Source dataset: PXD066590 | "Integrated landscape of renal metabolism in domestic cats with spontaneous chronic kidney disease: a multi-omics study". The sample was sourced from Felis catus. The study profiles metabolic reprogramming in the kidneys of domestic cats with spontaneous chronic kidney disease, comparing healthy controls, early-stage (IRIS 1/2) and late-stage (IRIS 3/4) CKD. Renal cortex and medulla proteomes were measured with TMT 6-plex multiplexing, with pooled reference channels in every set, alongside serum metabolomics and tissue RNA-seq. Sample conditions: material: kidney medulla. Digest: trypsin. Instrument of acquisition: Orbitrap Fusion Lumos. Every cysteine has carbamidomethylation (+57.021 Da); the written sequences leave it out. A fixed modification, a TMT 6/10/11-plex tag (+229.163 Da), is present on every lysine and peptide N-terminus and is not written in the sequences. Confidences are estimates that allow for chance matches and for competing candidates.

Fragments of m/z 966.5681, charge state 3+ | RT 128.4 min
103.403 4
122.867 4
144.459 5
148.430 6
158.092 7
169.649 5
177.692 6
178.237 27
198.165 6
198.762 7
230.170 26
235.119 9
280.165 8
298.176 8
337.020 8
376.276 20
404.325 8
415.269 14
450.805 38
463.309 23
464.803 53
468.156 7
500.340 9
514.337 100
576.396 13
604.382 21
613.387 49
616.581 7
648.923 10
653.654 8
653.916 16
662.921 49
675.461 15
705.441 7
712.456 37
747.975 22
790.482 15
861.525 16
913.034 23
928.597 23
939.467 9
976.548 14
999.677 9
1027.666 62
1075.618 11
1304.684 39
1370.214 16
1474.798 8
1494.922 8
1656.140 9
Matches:
* KQNVVPTVVAVGGDVDADVLSK - 99%
Chemical formula: C120[13C]12H224N29[15N]3O39; Monoisotopic mass: 2896.6842 Da; Backbone bonds with an ion: 16 of 21; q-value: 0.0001; Protein: VWFA domain-containing protein (COL6A2, A0ABI8AFK9); Protein positions: 957-978; Order not shown by the fragments: K1-N3, P6-T7, G12-D14
Peaks accounted for: [(376.276, "y1"), (463.309, "y2"), (576.396, "y3"), (675.461, "y4"), (790.482, "y5"), (861.525, "y6"), (976.548, "y7"), (1075.618, "y8"), (1304.684, "y11"), (1474.798, "y13"), (415.269, "b3++"), (928.597, "b4"), (464.803, "b4++"), (1027.666, "b5"), (514.337, "b5++"), (613.387, "b7++"), (662.921, "b8++"), (712.456, "b9++"), (747.975, "b10++"), (604.382, "b7-H2O++"), (653.916, "b8-H2O++"), (999.677, "a5"), (280.165, "VPT-H2O internal"), (298.176, "VPT internal"), (230.170, "cleaved tag")]